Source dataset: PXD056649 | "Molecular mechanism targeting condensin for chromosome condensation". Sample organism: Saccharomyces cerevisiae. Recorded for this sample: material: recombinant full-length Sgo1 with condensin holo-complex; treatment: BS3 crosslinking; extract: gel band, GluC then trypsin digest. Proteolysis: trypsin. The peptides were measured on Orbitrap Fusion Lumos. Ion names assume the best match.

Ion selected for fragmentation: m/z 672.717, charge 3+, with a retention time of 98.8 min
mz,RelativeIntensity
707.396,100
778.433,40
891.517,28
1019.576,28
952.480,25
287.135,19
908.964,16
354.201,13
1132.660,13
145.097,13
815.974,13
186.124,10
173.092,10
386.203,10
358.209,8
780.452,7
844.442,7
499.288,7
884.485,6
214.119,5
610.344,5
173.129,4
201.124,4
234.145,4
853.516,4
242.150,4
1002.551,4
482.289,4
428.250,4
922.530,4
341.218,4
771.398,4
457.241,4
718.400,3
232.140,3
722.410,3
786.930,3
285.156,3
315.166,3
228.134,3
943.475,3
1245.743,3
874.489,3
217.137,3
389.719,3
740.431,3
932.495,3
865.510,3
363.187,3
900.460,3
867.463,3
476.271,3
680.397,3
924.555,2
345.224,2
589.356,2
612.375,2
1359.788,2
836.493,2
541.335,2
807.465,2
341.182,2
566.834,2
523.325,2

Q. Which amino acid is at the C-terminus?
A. Arginine (R)

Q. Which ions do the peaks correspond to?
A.
232.140	y_2 +GR
345.224	y_3 +L
610.344	y_6 +GAH
707.396	y_7 +P
354.201	y_7^2
778.433	y_8 +A
389.719	y_8^2
891.517	y_9 +L
1019.576	y_10 +Q
1132.660	y_11 +L
566.834	y_11^2
1245.743	y_12 +L
1359.788	y_13 +N
680.397	y_13^2
780.452	y_15^2 +SL
815.974	y_16^2 +A
865.510	y_17^2 +V
922.530	y_18^2 +N
173.092	b_2 +TA
287.135	b_3 +N
386.203	b_4 +V
457.241	b_5 +A
771.398	b_8 +SLN
884.485	b_9 +L
874.489	y_9-17
1002.551	y_10-17
807.465	y_16-17^2
867.463	b_9-17
145.097	a_2
358.209	a_4
173.129	internal SL-28
186.124	internal NV-28
201.124	internal SL
214.119	internal NV
228.134	internal LN
242.150	internal LQ
285.156	internal ANV
315.166	internal SLN
341.218	internal LNL
428.250	internal SLNL

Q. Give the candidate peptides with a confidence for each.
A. TANVASLNLLQLAPGAHLGR (very high, 99%)